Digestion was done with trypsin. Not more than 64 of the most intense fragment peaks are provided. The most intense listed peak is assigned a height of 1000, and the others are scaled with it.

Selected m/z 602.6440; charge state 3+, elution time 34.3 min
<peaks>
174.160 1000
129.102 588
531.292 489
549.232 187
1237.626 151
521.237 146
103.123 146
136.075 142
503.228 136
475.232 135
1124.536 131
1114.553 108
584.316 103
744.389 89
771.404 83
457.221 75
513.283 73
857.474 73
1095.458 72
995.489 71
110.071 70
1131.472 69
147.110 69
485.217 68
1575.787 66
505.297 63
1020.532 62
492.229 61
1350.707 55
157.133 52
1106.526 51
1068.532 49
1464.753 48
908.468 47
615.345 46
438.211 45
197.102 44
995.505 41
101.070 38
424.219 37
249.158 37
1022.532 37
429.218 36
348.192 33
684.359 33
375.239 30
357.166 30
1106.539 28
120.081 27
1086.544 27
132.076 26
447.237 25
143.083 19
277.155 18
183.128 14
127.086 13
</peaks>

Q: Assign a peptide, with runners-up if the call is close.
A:
* VNQNLLESHSFINYK - 99%

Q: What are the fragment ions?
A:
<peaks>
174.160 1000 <?>
129.102 588 <y1-H2O>
531.292 489 <?>
549.232 187 <?>
1237.626 151 <y10>
521.237 146 <?>
103.123 146 <?>
136.075 142 <imm Y>
503.228 136 <?>
475.232 135 <?>
1124.536 131 <y9>
1114.553 108 <?>
584.316 103 <?>
744.389 89 <?>
771.404 83 <y6>
457.221 75 <?>
513.283 73 <?>
857.474 73 <?>
1095.458 72 <?>
995.489 71 <y8>
110.071 70 <imm H>
1131.472 69 <?>
147.110 69 <y1>
485.217 68 <?>
1575.787 66 <y13-NH3>
505.297 63 <?>
1020.532 62 <?>
492.229 61 <?>
1350.707 55 <y11>
157.133 52 <?>
1106.526 51 <y9-H2O>
1068.532 49 <?>
1464.753 48 <y12>
908.468 47 <y7>
615.345 46 <?>
438.211 45 <b4-H2O>
197.102 44 <?>
995.505 41 <?>
101.070 38 <imm Q>
424.219 37 <y3>
249.158 37 <?>
1022.532 37 <?>
429.218 36 <?>
348.192 33 <SFI internal>
684.359 33 <y5>
375.239 30 <?>
357.166 30 <?>
1106.539 28 <?>
120.081 27 <imm F>
1086.544 27 <?>
132.076 26 <?>
447.237 25 <?>
143.083 19 <?>
277.155 18 <?>
183.128 14 <?>
127.086 13 <?>
</peaks>

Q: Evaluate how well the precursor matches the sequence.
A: The m/z should be 602.6442 in theory, so the error is -0.3 ppm.

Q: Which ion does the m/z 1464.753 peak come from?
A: m/z 1464.753, ion y12, the last 12 residues (NLLESHSFINYK), charge 1+.

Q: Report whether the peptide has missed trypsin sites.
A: Missed sites: 0.

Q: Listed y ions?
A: y1, y3, y5, y6, y7, y8, y9, y10, y11 and y12.